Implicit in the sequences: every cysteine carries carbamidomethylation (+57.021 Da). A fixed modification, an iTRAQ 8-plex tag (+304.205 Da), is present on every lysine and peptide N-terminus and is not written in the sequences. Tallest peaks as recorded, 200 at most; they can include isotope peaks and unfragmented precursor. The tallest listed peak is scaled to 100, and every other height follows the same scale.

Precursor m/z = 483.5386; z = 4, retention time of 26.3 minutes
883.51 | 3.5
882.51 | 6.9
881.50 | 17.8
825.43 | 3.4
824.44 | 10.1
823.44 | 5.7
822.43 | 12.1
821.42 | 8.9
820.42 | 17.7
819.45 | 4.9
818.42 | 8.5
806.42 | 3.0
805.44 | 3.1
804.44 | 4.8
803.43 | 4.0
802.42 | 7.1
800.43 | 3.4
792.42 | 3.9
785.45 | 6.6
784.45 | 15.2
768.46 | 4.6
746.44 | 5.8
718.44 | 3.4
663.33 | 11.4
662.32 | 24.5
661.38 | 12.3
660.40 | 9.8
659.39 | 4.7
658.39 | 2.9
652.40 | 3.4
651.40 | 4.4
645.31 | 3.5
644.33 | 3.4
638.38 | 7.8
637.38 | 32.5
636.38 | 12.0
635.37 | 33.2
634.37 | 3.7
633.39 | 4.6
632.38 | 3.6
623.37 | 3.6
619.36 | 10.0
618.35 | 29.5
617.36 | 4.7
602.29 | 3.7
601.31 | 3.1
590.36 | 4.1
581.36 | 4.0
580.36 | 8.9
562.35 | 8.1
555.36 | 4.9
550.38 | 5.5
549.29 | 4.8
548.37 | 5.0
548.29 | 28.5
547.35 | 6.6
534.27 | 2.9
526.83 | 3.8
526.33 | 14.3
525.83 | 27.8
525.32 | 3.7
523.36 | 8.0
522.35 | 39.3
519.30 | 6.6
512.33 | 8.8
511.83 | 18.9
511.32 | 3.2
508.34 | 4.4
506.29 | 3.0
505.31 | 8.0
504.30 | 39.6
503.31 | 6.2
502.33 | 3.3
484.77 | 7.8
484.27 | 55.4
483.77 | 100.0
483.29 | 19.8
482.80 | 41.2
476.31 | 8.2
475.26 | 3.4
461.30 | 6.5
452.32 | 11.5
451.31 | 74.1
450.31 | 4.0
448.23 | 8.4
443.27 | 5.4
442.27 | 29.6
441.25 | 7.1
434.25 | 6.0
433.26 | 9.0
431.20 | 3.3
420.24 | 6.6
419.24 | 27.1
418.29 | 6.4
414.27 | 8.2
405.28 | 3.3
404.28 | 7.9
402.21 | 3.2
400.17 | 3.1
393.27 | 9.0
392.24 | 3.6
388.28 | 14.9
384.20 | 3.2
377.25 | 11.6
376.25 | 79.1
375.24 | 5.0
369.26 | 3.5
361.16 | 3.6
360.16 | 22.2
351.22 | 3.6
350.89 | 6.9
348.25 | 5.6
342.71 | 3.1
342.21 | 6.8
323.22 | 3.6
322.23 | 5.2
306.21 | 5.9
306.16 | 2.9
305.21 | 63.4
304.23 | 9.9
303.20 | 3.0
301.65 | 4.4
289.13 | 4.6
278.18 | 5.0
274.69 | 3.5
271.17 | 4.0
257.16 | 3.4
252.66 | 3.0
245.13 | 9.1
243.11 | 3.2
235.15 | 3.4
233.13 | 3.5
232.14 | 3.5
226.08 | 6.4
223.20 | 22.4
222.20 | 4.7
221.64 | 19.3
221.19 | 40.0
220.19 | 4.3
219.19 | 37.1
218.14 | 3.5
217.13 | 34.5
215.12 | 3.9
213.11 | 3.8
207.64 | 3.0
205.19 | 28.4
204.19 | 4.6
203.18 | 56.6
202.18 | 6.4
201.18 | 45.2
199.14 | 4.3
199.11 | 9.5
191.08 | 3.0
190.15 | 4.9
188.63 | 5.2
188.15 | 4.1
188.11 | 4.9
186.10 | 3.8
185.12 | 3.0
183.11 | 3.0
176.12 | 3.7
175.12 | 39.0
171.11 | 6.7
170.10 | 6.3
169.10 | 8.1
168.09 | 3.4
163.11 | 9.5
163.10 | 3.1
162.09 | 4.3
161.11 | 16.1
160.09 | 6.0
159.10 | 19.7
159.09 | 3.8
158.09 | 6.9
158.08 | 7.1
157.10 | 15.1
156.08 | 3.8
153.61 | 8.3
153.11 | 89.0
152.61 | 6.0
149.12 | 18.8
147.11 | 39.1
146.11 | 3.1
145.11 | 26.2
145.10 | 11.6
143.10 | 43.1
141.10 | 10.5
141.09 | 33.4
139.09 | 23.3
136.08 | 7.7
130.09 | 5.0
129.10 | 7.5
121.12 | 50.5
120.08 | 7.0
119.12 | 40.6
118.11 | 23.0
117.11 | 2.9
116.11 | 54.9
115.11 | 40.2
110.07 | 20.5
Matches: {"AQNKPFDAK": "99%"}
Modified residues: only the fixed ones; Calculated mass: 1930.1404 Da; Explained intensity: 28%; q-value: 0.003; Observed mass: 1930.125 Da
Peak identities: 115.11 tag reporter, 116.11 tag reporter, 117.11 tag reporter, 118.11 tag reporter, 119.12 tag reporter, 121.12 tag reporter, 348.25 a1, 360.16 int(PFD), 361.16 int(PFD) iso1, 376.25 b1, 377.25 b1 iso1, 441.25 y5²⁺, 451.31 y1, 452.32 y1 iso1, 476.31 a2, 504.30 b2, 505.31 b2 iso1, 519.30 y8³⁺, 522.35 y2, 523.36 y2 iso1, 525.83 b4²⁺, 526.33 b4²⁺ iso1, 526.83 b4²⁺ iso2, 590.36 a3, 601.31 b3-NH3, 618.35 b3, 619.36 b3 iso1, 637.38 y3, 638.38 y3 iso1, 784.45 y4, 785.45 y4 iso1, 881.50 y5, 882.51 y5 iso1, 883.51 y5 iso2

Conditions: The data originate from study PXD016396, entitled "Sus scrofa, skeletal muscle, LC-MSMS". Species: Sus scrofa domesticus. Recorded for this sample: run type: fraction series; strain: Duroc x Landrace x Large White crossbred; material: longissimus dorsi skeletal muscle; multiplexed diets: control (1.31% lysine), lysine deficiency (0.83% lysine), lysine rescue, pooled reference; fraction: 12. The protease here was trypsin. Data were collected with HCD fragmentation on Orbitrap Fusion.